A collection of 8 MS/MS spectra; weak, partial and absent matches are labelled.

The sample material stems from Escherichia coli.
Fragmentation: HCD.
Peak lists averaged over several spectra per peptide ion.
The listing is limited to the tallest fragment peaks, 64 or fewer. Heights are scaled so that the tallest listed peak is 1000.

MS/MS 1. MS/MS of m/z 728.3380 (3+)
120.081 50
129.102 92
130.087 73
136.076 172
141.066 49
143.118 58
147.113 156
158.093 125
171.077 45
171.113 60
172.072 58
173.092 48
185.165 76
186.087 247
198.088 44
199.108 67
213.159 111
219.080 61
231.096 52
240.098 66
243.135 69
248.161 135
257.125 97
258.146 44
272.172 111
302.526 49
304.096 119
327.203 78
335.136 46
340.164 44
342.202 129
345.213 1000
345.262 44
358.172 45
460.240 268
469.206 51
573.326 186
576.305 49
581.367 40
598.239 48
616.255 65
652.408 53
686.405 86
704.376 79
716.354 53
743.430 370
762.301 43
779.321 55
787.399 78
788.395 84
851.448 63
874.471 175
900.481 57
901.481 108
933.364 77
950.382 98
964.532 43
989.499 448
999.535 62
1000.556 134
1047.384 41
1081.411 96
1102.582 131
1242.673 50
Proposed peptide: NAATEEYGNMIDMGILDPTK (confident)
PTMs: none
Monoisotopic mass: 2181.9922 Da
From protein: Chaperonin GroEL (groEL, P0A6F5)
Assignments:
129.102 → y1-H2O
130.087 → y1-NH3
136.076 → immonium Y
143.118 → int GI-CO
147.113 → y1
158.093 → a2
171.113 → int GI
172.072 → int GN
173.092 → int AT
186.087 → b2
199.108 → int PT
231.096 → int TE
240.098 → b3-NH3
248.161 → y2
257.125 → b3
304.096 → int DMG
327.203 → y3-H2O
335.136 → int YGN
340.164 → b4-H2O
342.202 → int ILD
345.213 → y3
358.172 → b4
460.240 → y4
469.206 → b5-H2O
573.326 → y5
616.255 → b6
686.405 → y6
743.430 → y7
762.301 → b7-NH3
779.321 → b7
874.471 → y8
933.364 → b9-NH3
950.382 → b9
989.499 → y9
1102.582 → y10

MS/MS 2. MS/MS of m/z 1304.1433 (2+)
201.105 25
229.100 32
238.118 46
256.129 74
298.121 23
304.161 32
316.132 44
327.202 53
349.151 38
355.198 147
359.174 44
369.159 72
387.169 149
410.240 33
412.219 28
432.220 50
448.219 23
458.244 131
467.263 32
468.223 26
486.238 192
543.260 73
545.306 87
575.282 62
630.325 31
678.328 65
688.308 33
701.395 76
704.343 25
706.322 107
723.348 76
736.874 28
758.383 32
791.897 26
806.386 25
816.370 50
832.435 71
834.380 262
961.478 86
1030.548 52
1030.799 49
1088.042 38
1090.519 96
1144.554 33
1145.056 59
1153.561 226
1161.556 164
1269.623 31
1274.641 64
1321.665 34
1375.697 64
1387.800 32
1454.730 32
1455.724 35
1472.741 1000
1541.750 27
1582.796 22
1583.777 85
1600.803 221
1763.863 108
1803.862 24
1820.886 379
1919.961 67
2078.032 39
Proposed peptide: MPSAVGYQPTLAEEMGVLQERITS (probable)
PTMs: none
Monoisotopic mass: 2606.2720 Da
From protein: ATP synthase subunit beta (atpD, P0ABB4)
Assignments:
201.105 → a2
229.100 → b2
238.118 → int PSA-H2O
256.129 → int PSA
298.121 → b3-H2O
316.132 → b3
349.151 → int GYQ
355.198 → int PSAV
359.174 → a4
369.159 → b4-H2O
387.169 → b4
412.219 → int PSAVG
448.219 → int VGYQ
458.244 → a5
468.223 → b5-H2O
486.238 → b5
543.260 → b6
575.282 → int PSAVGY
678.328 → a7
688.308 → b7-H2O
706.322 → b7
723.348 → y13-NH3^2
806.386 → a8
816.370 → b8-H2O
834.380 → b8
1144.554 → b21^2
1145.056 → b21^2 iso1

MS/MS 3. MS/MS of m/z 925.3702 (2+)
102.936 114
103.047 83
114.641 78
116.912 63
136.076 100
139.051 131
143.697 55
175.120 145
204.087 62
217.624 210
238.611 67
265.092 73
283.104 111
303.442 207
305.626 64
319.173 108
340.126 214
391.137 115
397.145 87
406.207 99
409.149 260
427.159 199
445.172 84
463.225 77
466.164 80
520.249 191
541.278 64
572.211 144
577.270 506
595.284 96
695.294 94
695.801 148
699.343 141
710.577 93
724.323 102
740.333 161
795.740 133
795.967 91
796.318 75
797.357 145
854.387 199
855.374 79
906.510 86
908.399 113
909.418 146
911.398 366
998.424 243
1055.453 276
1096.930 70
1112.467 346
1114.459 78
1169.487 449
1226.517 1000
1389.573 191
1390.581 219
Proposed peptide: N[+0.9840]YGGGSGSGGGSGGGYGGGSGSR (confident)
PTMs: deamidation on N1
Monoisotopic mass: 1848.7259 Da
Assignments:
136.076 → immonium Y
175.120 → y1
319.173 → y3
406.207 → y4
463.225 → y5
520.249 → y6
577.270 → y7
740.333 → y8
797.357 → y9
854.387 → y10
911.398 → y11
998.424 → y12
1055.453 → y13
1112.467 → y14
1169.487 → y15

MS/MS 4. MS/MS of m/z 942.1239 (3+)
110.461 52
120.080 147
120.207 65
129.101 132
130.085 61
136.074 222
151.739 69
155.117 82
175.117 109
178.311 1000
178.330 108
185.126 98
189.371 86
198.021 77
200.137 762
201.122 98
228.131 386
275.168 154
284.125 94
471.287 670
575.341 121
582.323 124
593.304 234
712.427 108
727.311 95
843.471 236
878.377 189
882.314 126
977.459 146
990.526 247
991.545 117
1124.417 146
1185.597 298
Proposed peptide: NIIN[+0.9840]GGEHADNNVDIQEFMIQPVGAK (possible); alternatively NIINGGEHADNN[+0.9840]VDIQEFMIQPVGAK (unlikely); alternatively NIINGGEHADN[+0.9840]NVDIQEFMIQPVGAK (unlikely)
The site of the modification is ambiguous.
Assignments (best match):
120.080 → immonium F
129.101 → y1-H2O
130.085 → y1-NH3
200.137 → a2
201.122 → y2-NH3
228.131 → b2
275.168 → y3
471.287 → y5
582.323 → y6-NH3
712.427 → y7
843.471 → y8
990.526 → y9
991.545 → y9 iso1

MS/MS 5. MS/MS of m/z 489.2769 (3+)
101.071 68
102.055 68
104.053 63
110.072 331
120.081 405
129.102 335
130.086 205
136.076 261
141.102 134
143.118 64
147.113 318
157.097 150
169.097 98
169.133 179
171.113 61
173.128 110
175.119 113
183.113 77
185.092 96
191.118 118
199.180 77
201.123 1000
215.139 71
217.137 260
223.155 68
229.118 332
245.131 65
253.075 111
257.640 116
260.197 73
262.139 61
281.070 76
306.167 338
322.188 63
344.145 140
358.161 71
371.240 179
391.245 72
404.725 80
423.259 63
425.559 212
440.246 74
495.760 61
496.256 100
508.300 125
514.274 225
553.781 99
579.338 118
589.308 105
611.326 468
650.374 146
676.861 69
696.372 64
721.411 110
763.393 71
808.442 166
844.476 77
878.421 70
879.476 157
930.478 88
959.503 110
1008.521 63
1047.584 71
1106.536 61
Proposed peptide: PALHPGQSAAIYLK (probable)
PTMs: none
Monoisotopic mass: 1464.8089 Da
From protein: Phenylalanine--tRNA ligase beta subunit (pheT, P07395)
Assignments:
101.071 → immonium Q
110.072 → immonium H
129.102 → y1-H2O
130.086 → y1-NH3
136.076 → immonium Y
141.102 → a2
147.113 → y1
169.097 → b2
260.197 → y2
322.188 → int ALH
423.259 → y3
930.478 → b10
1047.584 → y10

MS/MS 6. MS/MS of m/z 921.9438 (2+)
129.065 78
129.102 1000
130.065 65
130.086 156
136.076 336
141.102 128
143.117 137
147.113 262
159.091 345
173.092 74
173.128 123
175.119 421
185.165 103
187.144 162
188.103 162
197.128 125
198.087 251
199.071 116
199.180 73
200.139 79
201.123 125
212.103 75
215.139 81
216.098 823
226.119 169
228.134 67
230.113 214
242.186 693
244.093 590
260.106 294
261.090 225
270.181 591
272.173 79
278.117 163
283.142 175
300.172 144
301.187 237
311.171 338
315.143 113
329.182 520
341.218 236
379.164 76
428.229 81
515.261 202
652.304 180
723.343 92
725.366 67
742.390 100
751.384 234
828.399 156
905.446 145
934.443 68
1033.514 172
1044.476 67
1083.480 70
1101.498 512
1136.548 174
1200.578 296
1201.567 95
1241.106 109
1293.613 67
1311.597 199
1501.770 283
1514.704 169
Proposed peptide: NTLWQVGTDHAGIATQM (confident)
PTMs: none
Monoisotopic mass: 1841.8730 Da
From protein: Valine--tRNA ligase (valS, P07118)
Assignments:
159.091 → immonium W
188.103 → a2
198.087 → b2-H2O
199.071 → b2-NH3
216.098 → b2
260.106 → y2-H2O
261.090 → y2-NH3
278.117 → y2
301.187 → a3
311.171 → b3-H2O
329.182 → b3
379.164 → y3
428.229 → int LWQ
515.261 → b4
725.366 → b6-NH3
742.390 → b6
828.399 → y8
1044.476 → y10
1083.480 → y11-H2O
1101.498 → y11
1311.597 → y13-NH3
1514.704 → y14

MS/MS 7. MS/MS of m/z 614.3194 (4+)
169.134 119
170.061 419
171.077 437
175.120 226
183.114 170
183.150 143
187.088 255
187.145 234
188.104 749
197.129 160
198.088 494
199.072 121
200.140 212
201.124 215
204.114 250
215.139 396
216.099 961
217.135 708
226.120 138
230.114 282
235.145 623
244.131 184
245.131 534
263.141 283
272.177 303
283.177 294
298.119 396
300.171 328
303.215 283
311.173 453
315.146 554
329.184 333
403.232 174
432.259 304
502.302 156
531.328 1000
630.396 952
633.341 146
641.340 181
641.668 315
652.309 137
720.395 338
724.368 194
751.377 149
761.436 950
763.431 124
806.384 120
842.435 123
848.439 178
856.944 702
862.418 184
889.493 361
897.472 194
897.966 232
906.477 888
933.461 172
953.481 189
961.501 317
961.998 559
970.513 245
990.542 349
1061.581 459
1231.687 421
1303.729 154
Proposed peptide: NTLWQVGTDHAGIATQMVVERK (confident)
PTMs: none
Monoisotopic mass: 2453.2485 Da
From protein: Valine--tRNA ligase (valS, P07118)
Assignments:
187.145 → int TL-CO
188.104 → a2
197.129 → int TL-H2O
198.088 → b2-H2O
199.072 → b2-NH3
215.139 → int TL
216.099 → b2
230.114 → int TQ
272.177 → int LW-CO
300.171 → int LW
303.215 → y2
311.173 → b3-H2O
315.146 → int WQ
329.184 → b3
432.259 → y3
531.328 → y4
630.396 → y5
720.395 → y13^2
761.436 → y6
848.439 → y16-NH3^2
856.944 → y16^2
889.493 → y7
897.472 → y17-H2O^2
897.966 → y17-NH3^2
906.477 → y17^2
961.501 → y18-H2O^2
961.998 → y18-NH3^2
970.513 → y18^2
990.542 → y8
1061.581 → y9
1231.687 → y11

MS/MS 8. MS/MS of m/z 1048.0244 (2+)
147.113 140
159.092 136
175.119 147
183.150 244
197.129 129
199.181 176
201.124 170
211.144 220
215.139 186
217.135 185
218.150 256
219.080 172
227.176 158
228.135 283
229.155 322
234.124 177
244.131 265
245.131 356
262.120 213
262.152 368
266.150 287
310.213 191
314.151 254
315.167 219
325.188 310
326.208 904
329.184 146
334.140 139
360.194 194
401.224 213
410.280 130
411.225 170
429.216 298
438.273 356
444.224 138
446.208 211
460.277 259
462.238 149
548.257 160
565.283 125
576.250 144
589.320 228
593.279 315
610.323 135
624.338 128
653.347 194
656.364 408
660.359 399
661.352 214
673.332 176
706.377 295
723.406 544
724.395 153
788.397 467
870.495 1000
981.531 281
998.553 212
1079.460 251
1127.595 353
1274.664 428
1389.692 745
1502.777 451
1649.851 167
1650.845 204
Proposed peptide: MSLNFLDFEQPIAELEAK (confident)
PTMs: none
Monoisotopic mass: 2094.0343 Da
From protein: Acetyl-coenzyme A carboxylase carboxyl transferase subunit alpha (accA, P0ABD5)
Assignments:
147.113 → y1
183.150 → int PI-CO
201.124 → y2-NH3
211.144 → int PI
218.150 → y2
219.080 → b2
228.135 → int LN
234.124 → int NF-CO
262.120 → int NF
314.151 → b3-H2O
315.167 → int SLN
329.184 → y3-H2O
411.225 → int PIAE
446.208 → b4
460.277 → y4
462.238 → int SLNF
565.283 → a5
576.250 → b5-NH3
589.320 → y5
593.279 → b5
653.347 → int PIAELE
660.359 → y6
661.352 → y6 iso1
870.495 → y8
981.531 → y9-NH3
998.553 → y9
1127.595 → y10
1274.664 → y11
1389.692 → y12
1502.777 → y13
1649.851 → y14
1650.845 → y14 iso1